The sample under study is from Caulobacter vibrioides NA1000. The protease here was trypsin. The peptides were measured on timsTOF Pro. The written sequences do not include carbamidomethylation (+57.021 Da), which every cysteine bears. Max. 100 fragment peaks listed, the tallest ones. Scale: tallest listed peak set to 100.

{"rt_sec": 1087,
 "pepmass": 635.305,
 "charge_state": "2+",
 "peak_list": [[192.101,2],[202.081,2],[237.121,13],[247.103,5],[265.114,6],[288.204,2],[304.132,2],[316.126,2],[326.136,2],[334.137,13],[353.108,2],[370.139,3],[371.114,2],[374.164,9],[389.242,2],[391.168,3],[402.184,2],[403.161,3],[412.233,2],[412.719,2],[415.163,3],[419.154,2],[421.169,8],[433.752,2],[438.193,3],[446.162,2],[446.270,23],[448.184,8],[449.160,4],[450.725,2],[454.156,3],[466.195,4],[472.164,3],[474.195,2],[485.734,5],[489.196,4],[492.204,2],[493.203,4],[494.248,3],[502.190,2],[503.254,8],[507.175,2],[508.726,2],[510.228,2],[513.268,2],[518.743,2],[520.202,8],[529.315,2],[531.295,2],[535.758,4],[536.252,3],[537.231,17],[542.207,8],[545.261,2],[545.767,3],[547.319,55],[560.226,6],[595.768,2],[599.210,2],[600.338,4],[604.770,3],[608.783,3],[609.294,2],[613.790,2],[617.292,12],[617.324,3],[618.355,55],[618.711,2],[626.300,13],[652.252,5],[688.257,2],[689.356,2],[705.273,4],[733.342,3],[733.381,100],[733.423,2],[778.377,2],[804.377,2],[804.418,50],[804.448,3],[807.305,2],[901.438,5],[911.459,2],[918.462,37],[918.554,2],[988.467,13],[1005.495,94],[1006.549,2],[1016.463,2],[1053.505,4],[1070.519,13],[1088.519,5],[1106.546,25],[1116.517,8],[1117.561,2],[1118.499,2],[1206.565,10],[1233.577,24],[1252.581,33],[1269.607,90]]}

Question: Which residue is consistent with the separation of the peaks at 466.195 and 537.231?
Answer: Observed 71.036, residue mass 71.037, matched to alanine (A).

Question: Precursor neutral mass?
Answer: 1268.595 Da, i.e. (m/z − 1.00728) × 2.

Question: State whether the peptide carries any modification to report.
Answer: No, none to report.

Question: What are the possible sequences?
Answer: {"YTSNADATGTLR": "99%"}

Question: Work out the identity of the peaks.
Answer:
ion	m/z
y2+	288.204
y4+	446.270
y5+	547.319
y6+	618.355
y7+	733.381
y8+	804.418
y9+	918.462
y10+	1005.495
y10++	503.254
y11+	1106.546
b2+	265.114
b4+	466.195
b5+	537.231
b6+	652.252
y5-H2O+	529.315
y6-H2O+	600.338
y9-NH3+	901.438
y9-H2O++	450.725
y10-NH3+	988.467
y10-H2O++	494.248
y11-H2O+	1088.519
y11-NH3++	545.261
b2-H2O+	247.103
b3-H2O+	334.137
b4-H2O+	448.184
b4-NH3+	449.160
b5-NH3+	520.202
b7-H2O+	705.273
b8-NH3+	807.305
a2+	237.121
prec-H2O++	626.300
prec+	1269.607
internal SN	202.081
internal TSNA	374.164

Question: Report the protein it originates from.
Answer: GDP-mannose 4,6-dehydratase (gmd, A0A0H3C5Y5), residues 106 to 117.